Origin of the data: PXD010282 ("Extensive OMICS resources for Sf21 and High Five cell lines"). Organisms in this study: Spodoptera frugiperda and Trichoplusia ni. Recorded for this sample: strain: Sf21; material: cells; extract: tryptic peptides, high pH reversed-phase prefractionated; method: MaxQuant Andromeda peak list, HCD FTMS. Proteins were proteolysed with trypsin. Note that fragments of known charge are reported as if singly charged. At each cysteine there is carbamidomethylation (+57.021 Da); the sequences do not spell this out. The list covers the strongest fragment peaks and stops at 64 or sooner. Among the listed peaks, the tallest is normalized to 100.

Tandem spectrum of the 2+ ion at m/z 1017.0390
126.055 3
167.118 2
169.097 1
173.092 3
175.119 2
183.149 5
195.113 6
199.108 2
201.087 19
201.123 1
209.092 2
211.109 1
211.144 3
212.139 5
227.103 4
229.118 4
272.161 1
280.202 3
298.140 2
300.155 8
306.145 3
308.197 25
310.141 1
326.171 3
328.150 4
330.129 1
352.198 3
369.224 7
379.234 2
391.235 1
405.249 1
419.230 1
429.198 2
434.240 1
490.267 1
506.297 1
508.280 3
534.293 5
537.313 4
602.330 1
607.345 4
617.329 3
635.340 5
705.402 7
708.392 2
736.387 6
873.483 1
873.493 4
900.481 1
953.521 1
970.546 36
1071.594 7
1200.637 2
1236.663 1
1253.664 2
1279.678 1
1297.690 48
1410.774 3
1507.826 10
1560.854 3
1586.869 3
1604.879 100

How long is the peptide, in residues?
The peptide is 20 residues long.

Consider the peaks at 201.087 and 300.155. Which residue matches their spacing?
With a residue mass of 99.068, valine (V) matches the gap of 99.068.

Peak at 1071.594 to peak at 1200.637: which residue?
Gap of 129.043 observed, consistent with residue mass 129.043 for glutamate (E).

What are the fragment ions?
mz,ion
175.119,y(1)
369.224,y(3)
537.313,y(5)
705.402,y(7)
873.493,y(9)
970.546,y(10)
1071.594,y(11)
1200.637,y(12)
1297.690,y(13)
1410.774,y(14)
1507.826,y(15)
1604.879,y(16)
201.087,b(2)
300.155,b(3)
429.198,b(4)
736.387,b(7)
352.198,y(3)-NH3
953.521,y(10)-NH3
1279.678,y(13)-H2O
1586.869,y(16)-H2O
173.092,a(2)
272.161,a(3)
708.392,a(7)
167.118,internal PP-CO
169.097,internal PA
183.149,internal PL-CO
195.113,internal PP
199.108,internal TP
201.123,internal EV-CO
209.092,internal EP-H2O
211.109,internal EV-H2O
211.144,internal PL
227.103,internal EP
229.118,internal EV
308.197,internal PPL
310.141,internal PET-H2O
326.171,internal VEP
328.150,internal PET
405.249,internal PPLP
434.240,internal PPAPA
534.293,internal PPLPE
635.340,internal PPLPET

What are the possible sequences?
{"AEVEPPLPETPPAPAPAPPR": "high"}

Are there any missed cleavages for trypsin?
No.